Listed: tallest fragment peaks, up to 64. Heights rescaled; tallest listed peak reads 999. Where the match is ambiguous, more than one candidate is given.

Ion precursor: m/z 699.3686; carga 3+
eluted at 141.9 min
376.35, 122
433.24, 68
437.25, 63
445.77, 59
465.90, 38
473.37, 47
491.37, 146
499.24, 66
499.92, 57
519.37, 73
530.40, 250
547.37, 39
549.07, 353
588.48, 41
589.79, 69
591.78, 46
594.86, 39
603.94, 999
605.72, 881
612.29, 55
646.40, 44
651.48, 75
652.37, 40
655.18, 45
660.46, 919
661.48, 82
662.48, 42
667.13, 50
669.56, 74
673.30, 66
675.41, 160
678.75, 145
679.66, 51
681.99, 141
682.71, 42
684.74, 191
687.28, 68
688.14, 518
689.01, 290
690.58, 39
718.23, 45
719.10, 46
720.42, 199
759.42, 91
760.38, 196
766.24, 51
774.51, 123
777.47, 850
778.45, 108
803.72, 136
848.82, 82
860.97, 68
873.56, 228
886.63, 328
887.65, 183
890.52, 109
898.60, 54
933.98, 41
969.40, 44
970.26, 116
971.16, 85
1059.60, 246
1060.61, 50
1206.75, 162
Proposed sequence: (tmt)-LDSTQVGEFLGDNDK(tmt) - 99%
Modifications: a TMT 6/10/11-plex tag on the N-terminus and a TMT 6/10/11-plex tag on K15; Elemental formula: C85[13C]8H148N20[15N]2O32; Calculated monoisotopic mass: 2095.0839 Da; Precursor mass error: +0.0 ppm; Intensity explained: 53%; Bonds covered: 10 of 14; From protein: Brefeldin A-inhibited guanine nucleotide-exchange protein 1 (ARFGEF1, Q9Y6D6); Taxon: Homo sapiens; Observed mass: 2095.084 Da
Annotation: [(376.35, "y1"), (445.77, "y6++"), (465.90, "b7++"), (473.37, "y2-H2O"), (491.37, "y2"), (519.37, "y7++"), (530.40, "b8++"), (588.48, "y3-NH3"), (594.86, "b9-H2O++"), (603.94, "b9++"), (612.29, "y9++"), (646.40, "b4"), (651.48, "b10-H2O++"), (660.46, "b10++"), (720.42, "y4"), (759.42, "y5-H2O"), (760.38, "y5-NH3"), (774.51, "b5"), (777.47, "y5"), (778.45, "y5 isotope"), (803.72, "b13++"), (860.97, "b14++"), (873.56, "b6"), (890.52, "y6"), (1059.60, "b8"), (1060.61, "b8 isotope"), (1206.75, "b9")]

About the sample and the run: Species: Homo sapiens. Experimental condition: run type: fraction series; strain: Jurkat; material: cells; health: T-cell acute lymphoblastic leukemia cell line; time: 4 hours; tmt channels: vehicle (DMSO) x3, ALV1 1 µM, ALV2 1 µM; fraction: 21. Digestion of the proteins employed trypsin. How were the spectra acquired? On Orbitrap Fusion Lumos, using CID. The fragment scans are low resolution (about ±0.5 m/z).